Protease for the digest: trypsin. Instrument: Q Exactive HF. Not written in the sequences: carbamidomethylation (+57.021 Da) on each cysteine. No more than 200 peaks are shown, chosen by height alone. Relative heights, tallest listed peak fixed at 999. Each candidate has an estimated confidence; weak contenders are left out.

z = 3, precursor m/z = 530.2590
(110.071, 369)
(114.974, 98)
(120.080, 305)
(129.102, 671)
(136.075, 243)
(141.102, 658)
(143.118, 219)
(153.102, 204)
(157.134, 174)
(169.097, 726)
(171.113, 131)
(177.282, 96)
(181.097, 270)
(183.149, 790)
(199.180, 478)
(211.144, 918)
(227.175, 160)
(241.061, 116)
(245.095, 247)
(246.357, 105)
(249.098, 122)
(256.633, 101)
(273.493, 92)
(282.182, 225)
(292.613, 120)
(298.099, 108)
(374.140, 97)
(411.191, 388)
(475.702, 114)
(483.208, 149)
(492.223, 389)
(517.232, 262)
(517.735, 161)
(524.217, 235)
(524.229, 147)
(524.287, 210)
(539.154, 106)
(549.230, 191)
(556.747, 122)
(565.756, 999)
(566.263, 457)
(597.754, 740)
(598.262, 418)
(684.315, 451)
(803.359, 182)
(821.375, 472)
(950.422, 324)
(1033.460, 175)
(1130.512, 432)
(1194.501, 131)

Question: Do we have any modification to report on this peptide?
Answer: Yes. Present: oxidation on M6.

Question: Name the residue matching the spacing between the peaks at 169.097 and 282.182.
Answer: Taking the difference yields 113.085, in agreement with leucine or isoleucine (L/I), residue mass 113.084.

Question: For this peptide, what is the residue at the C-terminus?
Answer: Phenylalanine (F)

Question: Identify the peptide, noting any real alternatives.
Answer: APLIPM[Oxidation]EHCTTRF, probable, 95%

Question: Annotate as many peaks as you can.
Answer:
ion	m/z
immonium H	110.071
immonium F	120.080
a2	141.102
b2	169.097
b3	282.182
internal-PM[Oxidation]E	374.140
y6++	411.191
y8-CH4SO++	517.232
y8-CH4SO++ isotope	517.735
y4	524.287
y8++	549.230
y9-CH4SO++	565.756
y9-CH4SO++ isotope	566.263
y9++	597.754
y5	684.315
y6-H2O	803.359
y6	821.375
y7	950.422
y8-CH4SO	1033.460
y9-CH4SO	1130.512
y9	1194.501

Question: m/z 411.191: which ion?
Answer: At m/z 411.191: y6++, corresponding to the last 6 residues (HCTTRF), charge 2+.

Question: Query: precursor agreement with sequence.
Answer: The deviation from the calculated m/z of 530.2585 is +0.9 ppm.

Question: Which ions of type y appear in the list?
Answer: y4, y5, y6, y7, y8 and y9.

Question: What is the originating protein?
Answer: SPARC (Sparc, P16975, Rattus norvegicus), residues 255 to 267.